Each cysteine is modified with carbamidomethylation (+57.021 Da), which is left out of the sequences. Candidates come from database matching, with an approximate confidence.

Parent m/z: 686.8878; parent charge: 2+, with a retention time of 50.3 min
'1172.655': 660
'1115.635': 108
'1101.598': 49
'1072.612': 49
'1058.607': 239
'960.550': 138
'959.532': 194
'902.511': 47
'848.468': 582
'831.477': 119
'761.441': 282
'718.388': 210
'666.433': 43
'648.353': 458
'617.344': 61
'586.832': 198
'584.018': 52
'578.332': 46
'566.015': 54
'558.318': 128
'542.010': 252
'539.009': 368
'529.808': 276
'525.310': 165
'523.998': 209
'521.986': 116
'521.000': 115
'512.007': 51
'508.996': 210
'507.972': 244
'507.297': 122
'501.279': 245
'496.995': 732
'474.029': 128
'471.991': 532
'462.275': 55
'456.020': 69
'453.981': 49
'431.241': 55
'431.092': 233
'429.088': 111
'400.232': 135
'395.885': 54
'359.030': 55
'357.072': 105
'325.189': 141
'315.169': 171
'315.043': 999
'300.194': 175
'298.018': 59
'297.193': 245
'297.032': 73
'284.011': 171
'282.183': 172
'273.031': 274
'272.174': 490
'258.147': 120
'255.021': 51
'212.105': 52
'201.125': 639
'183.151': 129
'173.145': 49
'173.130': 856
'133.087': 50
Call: TVGGPISLFTQPR (confidence 99%)
Modifications: none
Share of listed intensity explained: 46%
Bonds covered: 9 of 12
Observed mass: 1371.761 Da
Annotation: 272.17 -> y2 +PR, 400.23 -> y3 +Q, 501.28 -> y4 +T, 648.35 -> y5 +F, 761.44 -> y6 +L, 848.47 -> y7 +S, 1058.61 -> y9 +PI, 529.81 -> y9++, 1115.64 -> y10 +G, 558.32 -> y10++, 1172.66 -> y11 +G, 586.83 -> y11++, 201.13 -> b2 +TV, 258.15 -> b3 +G, 315.17 -> b4 +G, 525.31 -> b6 +PI, 1101.60 -> b11, 507.30 -> b6-H2O, 173.13 -> a2, 212.11 -> internal GGP, 325.19 -> internal GGPI

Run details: The specimen is from Homo sapiens. Tandem mass spectra were obtained by HCD.